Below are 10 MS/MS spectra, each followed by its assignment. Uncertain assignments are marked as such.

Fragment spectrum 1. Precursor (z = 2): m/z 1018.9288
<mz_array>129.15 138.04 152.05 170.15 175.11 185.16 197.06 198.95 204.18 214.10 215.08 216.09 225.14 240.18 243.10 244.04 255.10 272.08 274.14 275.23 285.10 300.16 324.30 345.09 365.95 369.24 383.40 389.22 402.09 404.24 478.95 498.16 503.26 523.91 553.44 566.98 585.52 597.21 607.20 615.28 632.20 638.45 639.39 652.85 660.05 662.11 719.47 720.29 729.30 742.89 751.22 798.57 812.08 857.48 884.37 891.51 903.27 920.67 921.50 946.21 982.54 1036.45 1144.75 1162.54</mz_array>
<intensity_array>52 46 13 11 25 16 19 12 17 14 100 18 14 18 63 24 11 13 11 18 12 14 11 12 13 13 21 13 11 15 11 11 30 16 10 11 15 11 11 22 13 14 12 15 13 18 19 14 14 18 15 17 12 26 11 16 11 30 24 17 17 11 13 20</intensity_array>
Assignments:
275.23,y2 +KK
404.24,y3 +E
503.26,y4 +V
632.20,y5 +E
719.47,y6 +S
1036.45,y9 +DSD
243.10,b2 +EL
129.15,y1-H2O
615.28,y5-NH3
1162.54,y11-H3PO4
225.14,b2-H2O
324.30,b3-H2O
498.16,b5-H2O
215.08,a2
Proposed peptide: ELVSSSSSGS[+79.9663]DSDSEVEKK
Reliability: uncertain
Other contenders: ELVSSSSS[+79.9663]GSDSDSEVEKK (outside chance); ELVSSS[+79.9663]SSGSDSDSEVEKK (outside chance); ELVSS[+79.9663]SSSGSDSDSEVEKK (outside chance)
The fragments leave the site open.

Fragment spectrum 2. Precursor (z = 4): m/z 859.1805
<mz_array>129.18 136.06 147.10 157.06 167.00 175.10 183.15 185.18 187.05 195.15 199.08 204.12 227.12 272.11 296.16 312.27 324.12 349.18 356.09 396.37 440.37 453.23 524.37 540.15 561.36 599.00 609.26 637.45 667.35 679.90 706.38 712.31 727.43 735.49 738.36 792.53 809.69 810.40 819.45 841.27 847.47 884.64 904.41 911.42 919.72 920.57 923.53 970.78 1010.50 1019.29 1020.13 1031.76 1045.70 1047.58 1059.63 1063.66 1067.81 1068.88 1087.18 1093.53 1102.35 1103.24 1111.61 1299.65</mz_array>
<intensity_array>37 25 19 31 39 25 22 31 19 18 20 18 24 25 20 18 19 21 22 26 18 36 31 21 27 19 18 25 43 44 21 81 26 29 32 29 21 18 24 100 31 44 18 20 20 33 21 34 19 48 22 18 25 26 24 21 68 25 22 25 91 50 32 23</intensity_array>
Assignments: -
Proposed peptide: unknown

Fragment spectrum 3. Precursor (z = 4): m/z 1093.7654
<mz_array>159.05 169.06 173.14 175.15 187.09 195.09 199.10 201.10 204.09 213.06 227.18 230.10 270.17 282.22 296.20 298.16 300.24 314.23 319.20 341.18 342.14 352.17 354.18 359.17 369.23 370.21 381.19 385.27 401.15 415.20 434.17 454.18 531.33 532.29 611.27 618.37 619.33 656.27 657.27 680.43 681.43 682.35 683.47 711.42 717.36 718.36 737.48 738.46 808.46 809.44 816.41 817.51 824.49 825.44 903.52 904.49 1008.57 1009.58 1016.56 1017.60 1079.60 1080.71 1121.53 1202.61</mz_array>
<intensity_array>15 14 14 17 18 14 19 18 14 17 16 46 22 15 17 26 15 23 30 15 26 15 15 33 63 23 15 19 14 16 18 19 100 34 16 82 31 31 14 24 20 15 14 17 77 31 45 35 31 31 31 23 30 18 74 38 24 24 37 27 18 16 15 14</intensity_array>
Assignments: -
Proposed peptide: no confident match

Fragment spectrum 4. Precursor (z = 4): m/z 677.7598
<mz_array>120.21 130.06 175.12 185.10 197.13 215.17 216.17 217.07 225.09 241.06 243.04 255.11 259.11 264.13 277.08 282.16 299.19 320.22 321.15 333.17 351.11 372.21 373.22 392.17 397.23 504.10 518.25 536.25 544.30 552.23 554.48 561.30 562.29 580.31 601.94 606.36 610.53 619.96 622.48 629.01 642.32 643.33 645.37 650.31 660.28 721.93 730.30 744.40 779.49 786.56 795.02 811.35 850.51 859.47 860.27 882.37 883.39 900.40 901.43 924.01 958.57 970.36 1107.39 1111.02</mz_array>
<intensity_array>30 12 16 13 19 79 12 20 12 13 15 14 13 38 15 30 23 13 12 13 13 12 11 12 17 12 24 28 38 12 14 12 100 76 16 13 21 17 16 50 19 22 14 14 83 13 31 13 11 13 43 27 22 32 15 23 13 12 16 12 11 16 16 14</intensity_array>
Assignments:
175.12,y1 +R
642.32,y5
901.43,y8 +GSD
779.49,y14^2+
243.04,b2 +EL
562.29,b5 +FGD
970.36,y9-H3PO4
1107.39,y10-H3PO4
730.30,y14-H3PO4^2+
795.02,y15-H3PO4^2+
859.47,y16-H3PO4^2+
225.09,b2-H2O
372.21,b3-H2O
544.30,b5-H2O
215.17,a2
924.01,b17-H2O^2+ or y17-H3PO4^2+
120.21,imm(F)
Proposed peptide: ELFGDDSEEEGASHHS[+79.9663]GSDNHSER
Reliability: uncertain
Other contenders: ELFGDDSEEEGASHHSGS[+79.9663]DNHSER (outside chance); ELFGDDSEEEGASHHSGSDNHS[+79.9663]ER (outside chance); ELFGDDSEEEGAS[+79.9663]HHSGSDNHSER (outside chance)
The fragments leave the site open.

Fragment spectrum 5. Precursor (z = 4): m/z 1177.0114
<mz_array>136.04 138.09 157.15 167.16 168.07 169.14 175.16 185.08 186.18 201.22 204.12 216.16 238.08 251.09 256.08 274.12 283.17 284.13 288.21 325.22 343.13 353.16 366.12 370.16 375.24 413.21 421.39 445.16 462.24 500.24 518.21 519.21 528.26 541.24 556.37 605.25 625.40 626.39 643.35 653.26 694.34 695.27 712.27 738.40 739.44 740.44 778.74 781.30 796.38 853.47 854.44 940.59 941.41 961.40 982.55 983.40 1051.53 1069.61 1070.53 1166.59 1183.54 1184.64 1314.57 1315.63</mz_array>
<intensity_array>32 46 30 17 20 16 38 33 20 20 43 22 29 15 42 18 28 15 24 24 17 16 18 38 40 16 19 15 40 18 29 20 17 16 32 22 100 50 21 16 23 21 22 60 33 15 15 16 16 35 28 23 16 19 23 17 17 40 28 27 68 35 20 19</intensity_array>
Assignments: -
Proposed peptide: unassigned

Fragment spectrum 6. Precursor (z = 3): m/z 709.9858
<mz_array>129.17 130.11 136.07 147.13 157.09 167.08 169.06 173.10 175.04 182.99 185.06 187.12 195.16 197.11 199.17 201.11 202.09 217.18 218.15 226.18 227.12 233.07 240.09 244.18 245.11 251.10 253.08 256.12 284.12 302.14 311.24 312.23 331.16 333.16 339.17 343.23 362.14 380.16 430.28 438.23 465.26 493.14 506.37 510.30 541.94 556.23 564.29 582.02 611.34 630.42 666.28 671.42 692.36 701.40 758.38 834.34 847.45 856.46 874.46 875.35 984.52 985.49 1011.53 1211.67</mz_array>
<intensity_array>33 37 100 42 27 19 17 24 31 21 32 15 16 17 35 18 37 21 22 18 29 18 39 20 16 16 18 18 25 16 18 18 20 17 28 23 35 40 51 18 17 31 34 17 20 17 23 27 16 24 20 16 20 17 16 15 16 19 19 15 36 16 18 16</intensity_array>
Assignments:
147.13,y1 +K
333.16,y2 +W
167.08,y2^2+
430.28,y3 +P
630.42,y5 +LS
874.46,y7 +ED
1011.53,y8 +H
506.37,y8^2+
1211.67,y10 +SL
202.09,b2 +SN
692.36,b12^2+
129.17,y1-H2O
130.11,y1-NH3
856.46,y7-H2O
185.06,b2-NH3
510.30,b10-H3PO4^2+
136.07,imm(Y)
Proposed peptide: SNYS[+79.9663]GSQLSLHEDLSPWK
Reliability: favoured
Other contenders: SNYSGS[+79.9663]QLSLHEDLSPWK (outside chance); SNYSGSQLS[+79.9663]LHEDLSPWK (outside chance)
The fragments leave the site open.

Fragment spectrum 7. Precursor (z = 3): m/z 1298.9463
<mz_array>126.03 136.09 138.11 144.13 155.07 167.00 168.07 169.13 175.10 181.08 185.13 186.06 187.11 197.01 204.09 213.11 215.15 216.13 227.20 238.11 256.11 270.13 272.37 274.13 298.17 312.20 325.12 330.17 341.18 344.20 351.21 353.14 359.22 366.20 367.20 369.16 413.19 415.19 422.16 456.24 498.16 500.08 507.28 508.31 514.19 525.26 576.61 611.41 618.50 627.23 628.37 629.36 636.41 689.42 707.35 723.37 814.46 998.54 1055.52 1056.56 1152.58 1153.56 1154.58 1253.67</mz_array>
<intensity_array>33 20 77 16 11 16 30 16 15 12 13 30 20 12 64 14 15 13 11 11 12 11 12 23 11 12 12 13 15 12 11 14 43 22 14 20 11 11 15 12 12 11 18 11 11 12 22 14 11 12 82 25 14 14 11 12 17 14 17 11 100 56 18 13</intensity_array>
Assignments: -
Proposed peptide: none found

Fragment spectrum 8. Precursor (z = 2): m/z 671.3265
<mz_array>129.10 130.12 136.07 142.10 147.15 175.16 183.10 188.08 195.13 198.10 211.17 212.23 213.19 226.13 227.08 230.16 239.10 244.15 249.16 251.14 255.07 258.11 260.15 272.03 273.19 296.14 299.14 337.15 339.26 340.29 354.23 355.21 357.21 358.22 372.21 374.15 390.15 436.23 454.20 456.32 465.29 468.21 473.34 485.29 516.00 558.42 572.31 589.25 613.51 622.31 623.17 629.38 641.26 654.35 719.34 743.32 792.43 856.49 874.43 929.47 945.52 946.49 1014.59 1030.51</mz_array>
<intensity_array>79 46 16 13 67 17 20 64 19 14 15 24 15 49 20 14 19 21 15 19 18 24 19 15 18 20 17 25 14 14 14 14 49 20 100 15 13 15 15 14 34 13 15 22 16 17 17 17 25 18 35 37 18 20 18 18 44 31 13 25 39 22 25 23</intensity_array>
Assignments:
147.15,y1 +K
260.15,y2 +L
357.21,y3 +P
485.29,y4 +Q
572.31,y5 +S
719.34,y6 +F
945.52,y8 +PE
473.34,y8^2+
230.16,b2 +KT
623.17,b5 +S[+79.9663]PE
129.10,y1-H2O
339.26,y3-H2O
1014.59,y9-H3PO4
558.42,y10-H3PO4^2+
299.14,b3-H3PO4
622.31,precursor-H3PO4^2+
946.49,y8 isotope
Proposed peptide: KTS[+79.9663]PEFSQPLK
Reliability: secure
Other contenders: none close
Modified residues: phosphorylation on S3
Calculated monoisotopic mass: 1340.6377 Da
Stretches of unproven order: K1-T2, P4-E5

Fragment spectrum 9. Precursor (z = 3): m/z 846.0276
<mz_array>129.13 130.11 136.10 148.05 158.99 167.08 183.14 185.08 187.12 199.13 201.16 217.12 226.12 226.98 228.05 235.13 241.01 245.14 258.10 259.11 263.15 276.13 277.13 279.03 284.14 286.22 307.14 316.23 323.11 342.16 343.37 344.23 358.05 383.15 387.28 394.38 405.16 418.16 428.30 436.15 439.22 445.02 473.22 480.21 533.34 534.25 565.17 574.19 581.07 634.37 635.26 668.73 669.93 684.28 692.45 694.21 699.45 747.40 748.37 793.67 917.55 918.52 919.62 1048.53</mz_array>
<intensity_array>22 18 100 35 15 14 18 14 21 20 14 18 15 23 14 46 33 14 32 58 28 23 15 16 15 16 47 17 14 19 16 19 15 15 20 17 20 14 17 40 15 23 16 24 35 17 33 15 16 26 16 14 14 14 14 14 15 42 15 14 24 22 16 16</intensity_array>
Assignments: -
Proposed peptide: no reliable match

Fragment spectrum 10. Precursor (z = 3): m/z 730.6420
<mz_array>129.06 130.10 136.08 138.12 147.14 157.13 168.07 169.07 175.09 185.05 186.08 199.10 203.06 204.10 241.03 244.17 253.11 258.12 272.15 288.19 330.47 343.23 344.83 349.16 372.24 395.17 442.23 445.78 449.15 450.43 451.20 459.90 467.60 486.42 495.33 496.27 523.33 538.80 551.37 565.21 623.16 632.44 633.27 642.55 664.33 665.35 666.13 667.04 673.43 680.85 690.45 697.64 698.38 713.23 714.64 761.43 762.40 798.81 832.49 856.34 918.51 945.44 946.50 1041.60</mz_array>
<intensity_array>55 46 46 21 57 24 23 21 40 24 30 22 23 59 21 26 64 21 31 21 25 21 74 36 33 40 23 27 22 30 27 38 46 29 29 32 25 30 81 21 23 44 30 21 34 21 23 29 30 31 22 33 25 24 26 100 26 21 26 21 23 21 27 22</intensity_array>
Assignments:
147.14,y1 +K
349.16,y3 +SD
175.09,y3^2+
496.27,y4 +F
664.33,y6 +PA
761.43,y7 +P
253.11,b2 +HD
551.37,b6
344.83,b7^2+ +H
395.17,b8^2+ +T
918.51,b9 +E
459.90,b9^2+
495.33,b10^2+ +A
538.80,b11^2+ +S
129.06,y1-H2O
244.17,y2-H2O
945.44,y9-H3PO4
486.42,b10-H2O^2+
798.81,b17-H3PO4^2+
523.33,a6
697.64,precursor-H3PO4^3+
762.40,y7 isotope
Proposed peptide: HDAGGIHTEASADS[+79.9663]PPAFSDK
Reliability: probable
Other contenders: HDAGGIHTEAS[+79.9663]ADSPPAFSDK (outside chance)
The fragments leave the site open.
Modified residues: phosphorylation on S14
Calculated monoisotopic mass: 2188.9063 Da
Stretches of unproven order: H1-D2, A3-I6, A12-S14, P16-A17, S19-D20

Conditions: The sample was taken from Mus musculus. Note that the instrument was Orbitrap Fusion Lumos. Low-resolution MS/MS; allow 0.5 m/z on fragment masses.